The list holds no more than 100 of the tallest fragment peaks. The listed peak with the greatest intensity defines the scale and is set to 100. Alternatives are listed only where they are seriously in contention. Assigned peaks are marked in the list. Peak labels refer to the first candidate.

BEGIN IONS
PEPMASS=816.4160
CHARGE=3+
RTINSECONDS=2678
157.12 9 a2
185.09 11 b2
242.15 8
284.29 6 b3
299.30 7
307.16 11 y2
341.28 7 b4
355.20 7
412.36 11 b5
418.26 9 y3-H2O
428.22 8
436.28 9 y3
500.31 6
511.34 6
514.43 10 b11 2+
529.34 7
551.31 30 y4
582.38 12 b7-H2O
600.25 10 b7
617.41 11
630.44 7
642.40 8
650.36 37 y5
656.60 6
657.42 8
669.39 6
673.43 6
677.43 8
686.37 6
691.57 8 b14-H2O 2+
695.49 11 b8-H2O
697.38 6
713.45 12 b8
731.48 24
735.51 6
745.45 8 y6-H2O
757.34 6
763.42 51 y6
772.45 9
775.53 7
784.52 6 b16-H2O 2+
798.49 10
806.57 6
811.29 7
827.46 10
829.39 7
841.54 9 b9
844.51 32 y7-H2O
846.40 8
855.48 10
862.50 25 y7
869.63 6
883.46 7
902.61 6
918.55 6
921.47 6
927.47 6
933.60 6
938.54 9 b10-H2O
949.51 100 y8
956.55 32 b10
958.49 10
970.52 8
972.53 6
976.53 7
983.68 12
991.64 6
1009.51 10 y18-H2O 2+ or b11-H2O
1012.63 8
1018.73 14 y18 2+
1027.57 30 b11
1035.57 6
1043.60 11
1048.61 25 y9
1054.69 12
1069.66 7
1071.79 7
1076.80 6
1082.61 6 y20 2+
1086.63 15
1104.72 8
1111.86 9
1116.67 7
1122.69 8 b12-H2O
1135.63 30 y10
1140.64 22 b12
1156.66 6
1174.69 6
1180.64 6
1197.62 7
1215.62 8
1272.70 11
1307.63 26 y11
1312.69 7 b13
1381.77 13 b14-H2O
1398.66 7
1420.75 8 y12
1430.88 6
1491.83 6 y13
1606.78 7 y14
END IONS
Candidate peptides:
1) AIVGASTLQDALD(+57.02)SVSVLVDEC(+57.02)K, probability 0.90
Formula: C103H175N27O39S
Explained intensity: 59%
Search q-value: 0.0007
Precursor neutral mass: 2446.226 Da
Order taken from the database: A1-I2, S6-T7, C22-K23

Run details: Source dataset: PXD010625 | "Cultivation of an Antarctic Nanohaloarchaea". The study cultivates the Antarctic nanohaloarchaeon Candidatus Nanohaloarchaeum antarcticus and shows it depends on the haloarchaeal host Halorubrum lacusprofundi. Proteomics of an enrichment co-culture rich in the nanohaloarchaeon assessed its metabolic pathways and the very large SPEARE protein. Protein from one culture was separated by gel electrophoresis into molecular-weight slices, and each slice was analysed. The sample: run type: fraction series; organism: Candidatus Nanohaloarchaeum antarcticus with Halorubrum lacusprofundi (enrichment co-culture); material: cells (whole cell protein extract); extract: SDS-PAGE gel slice, in-gel trypsin digest; fraction: gel slice below 52 kDa. Enzyme used for proteolysis: trypsin. The instrument in this experiment was Orbitrap Fusion Lumos. MS2 resolution: low (0.5 m/z tolerance).